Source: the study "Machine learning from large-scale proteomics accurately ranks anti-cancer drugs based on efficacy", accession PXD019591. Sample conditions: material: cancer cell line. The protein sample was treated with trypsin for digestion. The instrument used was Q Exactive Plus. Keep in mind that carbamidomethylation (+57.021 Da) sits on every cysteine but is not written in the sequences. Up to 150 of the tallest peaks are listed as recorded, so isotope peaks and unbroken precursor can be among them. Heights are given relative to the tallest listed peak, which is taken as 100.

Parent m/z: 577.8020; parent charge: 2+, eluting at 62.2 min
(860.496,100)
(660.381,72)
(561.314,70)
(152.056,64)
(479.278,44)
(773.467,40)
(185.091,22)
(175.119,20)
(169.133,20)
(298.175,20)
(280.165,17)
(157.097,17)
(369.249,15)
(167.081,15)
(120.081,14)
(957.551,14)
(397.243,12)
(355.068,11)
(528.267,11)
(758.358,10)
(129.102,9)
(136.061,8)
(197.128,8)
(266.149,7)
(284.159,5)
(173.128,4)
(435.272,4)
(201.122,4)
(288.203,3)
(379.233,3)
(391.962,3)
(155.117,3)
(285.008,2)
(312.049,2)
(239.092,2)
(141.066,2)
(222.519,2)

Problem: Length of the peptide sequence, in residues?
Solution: Residue count: 10.

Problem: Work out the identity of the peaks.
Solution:
120.081: Imm-F
129.102: int VG-28
157.097: int VG
167.081: int PS-18
169.133: a2
173.128: int SL-28
175.119: y1
185.091: int PS
197.128: b2
201.122: int SL
266.149: b3-18
280.165: int PSL-18
284.159: b3
288.203: y2
298.175: int PSL
369.249: a4
379.233: b4-18
397.243: b4
435.272: y3
479.278: y9-98^2+
528.267: y9^2+
561.314: y5-98
660.381: y6-98
758.358: y6
773.467: y7-98
860.496: y8-98
957.551: y9-98

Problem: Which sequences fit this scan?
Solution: VPSLVGS(+79.97)FIR
Assignment confidence: 0.99
Other candidates: none

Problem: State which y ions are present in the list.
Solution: y1, y2, y3, y6 and y9.

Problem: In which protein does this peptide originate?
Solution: Glutathione S-transferase omega-1 (GSTO1, P78417), residues 123 to 132.

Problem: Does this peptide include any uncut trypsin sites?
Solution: Missed cleavages: none.

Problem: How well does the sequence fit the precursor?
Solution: m/z calculated: 577.8021. Resulting error: -0.2 ppm.